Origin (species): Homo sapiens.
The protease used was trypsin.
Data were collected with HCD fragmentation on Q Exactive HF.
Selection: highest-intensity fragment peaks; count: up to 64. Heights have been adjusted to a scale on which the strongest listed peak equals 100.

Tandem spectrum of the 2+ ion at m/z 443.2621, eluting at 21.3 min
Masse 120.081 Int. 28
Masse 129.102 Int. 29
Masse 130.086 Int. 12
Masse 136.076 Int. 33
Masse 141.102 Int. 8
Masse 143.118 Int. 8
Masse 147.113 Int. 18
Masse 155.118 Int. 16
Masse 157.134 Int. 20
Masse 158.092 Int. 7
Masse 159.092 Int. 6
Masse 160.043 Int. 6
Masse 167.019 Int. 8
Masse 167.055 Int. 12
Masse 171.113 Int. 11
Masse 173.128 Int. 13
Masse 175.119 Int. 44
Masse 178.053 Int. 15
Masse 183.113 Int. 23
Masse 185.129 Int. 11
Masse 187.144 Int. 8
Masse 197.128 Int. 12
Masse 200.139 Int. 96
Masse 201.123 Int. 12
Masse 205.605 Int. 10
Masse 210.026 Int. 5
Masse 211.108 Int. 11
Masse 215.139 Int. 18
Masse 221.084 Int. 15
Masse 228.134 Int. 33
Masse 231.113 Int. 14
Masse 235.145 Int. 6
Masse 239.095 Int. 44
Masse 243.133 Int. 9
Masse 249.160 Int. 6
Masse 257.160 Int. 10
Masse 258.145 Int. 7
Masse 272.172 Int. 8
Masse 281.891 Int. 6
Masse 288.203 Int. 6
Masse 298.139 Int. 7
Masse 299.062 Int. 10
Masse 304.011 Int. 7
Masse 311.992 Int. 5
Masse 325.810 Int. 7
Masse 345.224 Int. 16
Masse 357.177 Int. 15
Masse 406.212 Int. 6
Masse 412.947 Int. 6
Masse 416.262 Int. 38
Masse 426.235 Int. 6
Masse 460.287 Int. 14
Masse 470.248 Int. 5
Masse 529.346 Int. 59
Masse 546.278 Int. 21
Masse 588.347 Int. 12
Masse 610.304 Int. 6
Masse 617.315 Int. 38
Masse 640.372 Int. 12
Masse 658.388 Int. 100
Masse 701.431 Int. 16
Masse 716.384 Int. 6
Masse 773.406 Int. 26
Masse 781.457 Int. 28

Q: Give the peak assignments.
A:
mz,ion
175.119,y1
345.224,y3
416.262,y4
529.346,y5
658.388,y6
228.134,b2
357.177,b3
158.092,y1-NH3
257.160,y2-NH3
640.372,y6-H2O
211.108,b2-NH3
200.139,a2

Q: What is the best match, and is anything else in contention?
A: {"NLELAAVR": 0.99}

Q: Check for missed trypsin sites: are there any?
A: Zero.

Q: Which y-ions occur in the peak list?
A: y1, y3, y4, y5 and y6.

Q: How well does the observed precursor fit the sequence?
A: Since the calculated m/z is 443.2613, the error works out to +1.9 ppm.

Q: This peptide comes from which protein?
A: Enoyl-[acyl-carrier-protein] reductase, mitochondrial (MECR, Q9BV79), residues 62 to 69.